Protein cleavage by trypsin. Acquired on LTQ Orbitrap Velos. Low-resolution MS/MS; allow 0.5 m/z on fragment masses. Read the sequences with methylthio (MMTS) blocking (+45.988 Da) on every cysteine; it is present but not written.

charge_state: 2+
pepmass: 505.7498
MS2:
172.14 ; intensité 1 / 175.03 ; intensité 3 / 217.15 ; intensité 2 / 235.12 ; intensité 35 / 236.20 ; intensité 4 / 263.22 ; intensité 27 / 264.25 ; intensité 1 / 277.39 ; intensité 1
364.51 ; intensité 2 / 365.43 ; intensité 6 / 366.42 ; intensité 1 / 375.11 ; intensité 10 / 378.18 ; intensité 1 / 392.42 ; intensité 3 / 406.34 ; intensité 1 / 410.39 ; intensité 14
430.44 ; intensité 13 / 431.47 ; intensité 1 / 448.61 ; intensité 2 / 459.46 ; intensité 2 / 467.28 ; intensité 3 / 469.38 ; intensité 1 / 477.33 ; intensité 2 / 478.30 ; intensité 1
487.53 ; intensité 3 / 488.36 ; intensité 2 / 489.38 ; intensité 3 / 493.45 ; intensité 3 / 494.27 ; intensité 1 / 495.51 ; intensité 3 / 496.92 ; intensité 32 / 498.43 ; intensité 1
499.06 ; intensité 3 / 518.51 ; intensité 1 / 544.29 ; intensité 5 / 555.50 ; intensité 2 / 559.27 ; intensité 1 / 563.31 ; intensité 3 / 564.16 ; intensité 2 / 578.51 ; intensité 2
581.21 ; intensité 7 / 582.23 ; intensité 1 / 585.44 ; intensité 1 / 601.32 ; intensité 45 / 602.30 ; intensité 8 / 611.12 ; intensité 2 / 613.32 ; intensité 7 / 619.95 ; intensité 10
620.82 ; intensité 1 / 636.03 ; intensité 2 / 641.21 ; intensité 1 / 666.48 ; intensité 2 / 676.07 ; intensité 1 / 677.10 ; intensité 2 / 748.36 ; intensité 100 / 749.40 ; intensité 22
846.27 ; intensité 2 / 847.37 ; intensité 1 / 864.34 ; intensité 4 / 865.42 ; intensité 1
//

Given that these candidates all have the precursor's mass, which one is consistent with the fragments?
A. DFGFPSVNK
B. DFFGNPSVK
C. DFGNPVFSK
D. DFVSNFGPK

Candidate B. The number of matched b and y ions is 8 for A, 11 for B, 5 for C and 6 for D.

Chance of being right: 99%
Fragment matches: a2 = 235.12, b2 = 263.22, y7²⁺ = 375.11, y4 = 430.44, y4 iso1 = 431.47, b4 = 467.28, p-H2O²⁺ = 496.92, y5 = 544.29, b5-H2O = 563.31, b5 = 581.21, b5 iso1 = 582.23, y6 = 601.32, y6 iso1 = 602.30, y7 = 748.36, y7 iso1 = 749.40, b8 = 864.34, b8 iso1 = 865.42